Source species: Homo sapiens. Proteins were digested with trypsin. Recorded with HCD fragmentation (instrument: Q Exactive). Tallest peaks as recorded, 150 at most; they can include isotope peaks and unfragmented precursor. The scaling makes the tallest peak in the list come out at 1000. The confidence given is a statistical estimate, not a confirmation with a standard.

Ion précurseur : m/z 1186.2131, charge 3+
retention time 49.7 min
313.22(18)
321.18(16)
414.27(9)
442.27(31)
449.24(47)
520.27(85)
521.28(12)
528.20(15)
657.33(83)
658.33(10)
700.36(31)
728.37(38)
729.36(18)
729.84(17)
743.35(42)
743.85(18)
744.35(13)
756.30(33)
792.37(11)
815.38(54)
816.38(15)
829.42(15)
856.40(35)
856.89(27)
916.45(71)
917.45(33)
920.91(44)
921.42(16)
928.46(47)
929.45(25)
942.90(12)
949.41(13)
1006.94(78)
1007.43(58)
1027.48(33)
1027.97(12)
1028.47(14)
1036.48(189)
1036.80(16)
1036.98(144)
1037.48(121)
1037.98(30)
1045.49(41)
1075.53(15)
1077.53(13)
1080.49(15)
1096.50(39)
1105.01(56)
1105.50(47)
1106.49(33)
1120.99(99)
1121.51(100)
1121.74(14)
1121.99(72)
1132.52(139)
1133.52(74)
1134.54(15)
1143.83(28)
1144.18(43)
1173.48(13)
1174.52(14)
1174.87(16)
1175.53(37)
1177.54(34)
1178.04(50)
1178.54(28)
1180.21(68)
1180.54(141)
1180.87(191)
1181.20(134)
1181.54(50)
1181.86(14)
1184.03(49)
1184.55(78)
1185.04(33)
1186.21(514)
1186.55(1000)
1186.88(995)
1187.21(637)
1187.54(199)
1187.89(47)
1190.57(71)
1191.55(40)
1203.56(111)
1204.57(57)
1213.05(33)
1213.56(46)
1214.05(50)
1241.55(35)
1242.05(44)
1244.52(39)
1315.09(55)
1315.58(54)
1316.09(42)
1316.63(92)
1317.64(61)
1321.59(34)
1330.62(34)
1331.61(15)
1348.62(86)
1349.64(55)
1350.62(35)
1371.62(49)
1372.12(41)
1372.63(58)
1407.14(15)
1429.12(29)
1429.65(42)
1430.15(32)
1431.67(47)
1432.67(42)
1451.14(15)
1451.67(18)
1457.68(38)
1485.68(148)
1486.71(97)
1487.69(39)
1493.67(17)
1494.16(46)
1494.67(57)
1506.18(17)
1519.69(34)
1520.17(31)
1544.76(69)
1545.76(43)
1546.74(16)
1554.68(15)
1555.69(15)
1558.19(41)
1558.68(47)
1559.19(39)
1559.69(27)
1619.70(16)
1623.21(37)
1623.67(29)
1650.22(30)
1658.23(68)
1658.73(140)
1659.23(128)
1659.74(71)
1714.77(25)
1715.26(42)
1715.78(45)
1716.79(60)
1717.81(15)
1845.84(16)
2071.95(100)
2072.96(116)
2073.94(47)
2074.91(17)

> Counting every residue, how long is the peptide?
Its length is 33 residues.

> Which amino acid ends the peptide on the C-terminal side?
Lysine, i.e. K.

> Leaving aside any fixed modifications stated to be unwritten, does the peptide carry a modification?
No, none.

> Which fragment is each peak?
b3 313.22; y3 321.18; a4 414.27; b4 442.27; y4 449.24; y5 520.27; y5 13C 521.28; int. PEEGD 528.20; y6 657.33; y6 13C 658.33; b6 700.36; y7 728.37; b13++ 743.35; b13++ 13C 743.85; b13++ 13C2 744.35; b7 815.38; b7 13C 816.38; y8 829.42; b15++ 856.40; b15++ 13C 856.89; y9 916.45; y9 13C 917.45; b16++ 920.91; b16++ 13C 921.42; b8 928.46; b17++ 949.41; b18++ 1006.94; y10-H2O 1027.48; y20-NH3++ 1027.97; y20-NH3++ 13C 1028.47; y20++ 1036.48; y20++ 13C 1036.98; y20++ 13C2 1037.48; y20++ 13C3 1037.98; y10 1045.49; b9 1075.53; y21-NH3++ 1096.50; y21++ 1105.01; b20++ 1120.99; y11 1132.52; y11 13C 1133.52; y23-NH3++ 1175.53; b21++ 1177.54; b21++ 13C 1178.04; b21++ 13C2 1178.54; p-H2O+++ 1180.21; p-H2O+++ 13C 1180.54; p-H2O+++ 13C2 1180.87; p-H2O+++ 13C3 1181.20; y23++ 1184.03; p+++ 1186.21; p+++ 13C 1186.55; p+++ 13C2 1186.88; p+++ 13C3 1187.21; b10 1190.57; y12 1203.56; y12 13C 1204.57; b22++ 1213.05; b22++ 13C 1213.56; b22++ 13C2 1214.05; y24++ 1241.55; y24++ 13C 1242.05; y25++ 1315.09; y25++ 13C 1315.58; y25++ 13C2 1316.09; y13 1316.63; y13 13C 1317.64; b12-H2O 1330.62; b12-H2O 13C 1331.61; b12 1348.62; y26++ 1371.62; y26++ 13C 1372.12; y26++ 13C2 1372.63; y27++ 1429.12; y14 1431.67; y14 13C 1432.67; b13 1485.68; y28++ 1493.67; y15 1544.76; y15 13C 1545.76; b29++ 1554.68; y29++ 1558.19; y29++ 13C 1558.68; y29++ 13C2 1559.19; y29++ 13C3 1559.69; y31++ 1658.23; y31++ 13C 1658.73; y31++ 13C2 1659.23; y31++ 13C3 1659.74; y32++ 1714.77; y32++ 13C 1715.26; y17 1716.79; y18 1845.84; y20 2071.95; y20 13C 2072.96

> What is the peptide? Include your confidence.
- KLAEEEDLFDSAHPEEGDLDLASESTAHAQSSK (0.99)